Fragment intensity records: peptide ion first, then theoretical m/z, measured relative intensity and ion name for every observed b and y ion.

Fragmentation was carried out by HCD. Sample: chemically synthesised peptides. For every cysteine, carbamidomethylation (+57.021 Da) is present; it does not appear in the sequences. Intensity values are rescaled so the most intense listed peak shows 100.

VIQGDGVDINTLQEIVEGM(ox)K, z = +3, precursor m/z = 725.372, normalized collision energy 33
(147.113 23%) <y1>
(213.160 60%) <b2>
(294.148 12%) <y2>
(341.218 42%) <b3>
(351.170 87%) <y3>
(398.240 8%) <b4>
(480.212 72%) <y4>
(513.267 16%) <b5>
(570.288 10%) <b6>
(579.281 79%) <y5>
(669.357 20%) <b7>
(692.365 64%) <y6>
(784.384 59%) <b8>
(821.407 86%) <y7>
(897.468 26%) <b9>
(949.466 100%) <y8>
(1011.511 17%) <b10>
(1062.550 25%) <y9>
(1112.558 16%) <b11>
(1163.598 14%) <y10>
(1277.641 8%) <y11>

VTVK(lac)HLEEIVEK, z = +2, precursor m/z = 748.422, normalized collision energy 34
(147.113 56%) <y1>
(201.123 43%) <b2>
(276.155 53%) <y2>
(300.192 15%) <b3>
(375.224 33%) <y3>
(440.250 4%) <b7++>
(488.308 20%) <y4>
(498.772 20%) <y8++>
(500.308 10%) <b4>
(504.772 16%) <b8++>
(561.314 4%) <b9++>
(598.830 39%) <y9++>
(617.350 13%) <y5>
(637.367 29%) <b5>
(648.364 29%) <y10++>
(698.888 23%) <y11++>
(746.393 31%) <y6>
(750.451 24%) <b6>
(859.477 47%) <y7>
(879.493 25%) <b7>
(996.536 100%) <y8>
(1008.536 83%) <b8>
(1121.620 54%) <b9>
(1196.652 41%) <y9>
(1220.688 17%) <b10>
(1295.721 18%) <y10>
(1349.731 6%) <b11>
(1396.768 3%) <y11>

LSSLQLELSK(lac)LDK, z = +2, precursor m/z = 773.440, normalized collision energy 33
(147.113 20%) <y1>
(201.123 35%) <b2>
(262.140 19%) <y2>
(288.155 29%) <b3>
(375.224 18%) <y3>
(401.239 20%) <b4>
(529.298 10%) <b5>
(575.340 22%) <y4>
(662.372 40%) <y5>
(775.456 46%) <y6>
(904.499 64%) <y7>
(1017.583 100%) <y8>
(1145.641 45%) <y9>
(1258.725 13%) <y10>
(1345.757 17%) <y11>
(1432.789 8%) <y12>